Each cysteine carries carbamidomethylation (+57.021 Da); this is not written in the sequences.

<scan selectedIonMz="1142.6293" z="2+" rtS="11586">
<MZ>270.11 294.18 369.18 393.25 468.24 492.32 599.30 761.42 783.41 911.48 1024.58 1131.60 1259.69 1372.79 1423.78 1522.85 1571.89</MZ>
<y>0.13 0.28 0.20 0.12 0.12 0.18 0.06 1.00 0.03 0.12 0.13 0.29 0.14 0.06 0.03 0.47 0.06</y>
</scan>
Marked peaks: internal PGD (270.11); y2 (294.18); internal VPGD (369.18); y3 (393.25); internal PGDVV (468.24); y4 (492.32); b5 (599.30); y7 (761.42); b7 (783.41); b8 (911.48); b9 (1024.58); y11 (1131.60); y12 (1259.69); y13 (1372.79); b13 (1423.78); b14 (1522.85); y15 (1571.89)
Sequence: ILEQDLAQLKGDVVPGDVVFK as its M+1 isotope
Conf.: 90%
Formula: C104H171N25O32; Backbone bonds with an ion: 11 of 20; Order taken from the database: I1-D5, G11-V13, P15-D17, F20-K21

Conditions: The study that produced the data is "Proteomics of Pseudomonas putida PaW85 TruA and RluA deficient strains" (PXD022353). Sample origin: Pseudomonas putida KT2440. Sample conditions: strain: PaW85 (KT2440 isogenic); material: whole cells; genotype: rluA deletion; medium: M9 glucose + casamino acids; time: mid-log phase. The digestion used trypsin. MS used: LTQ Orbitrap XL.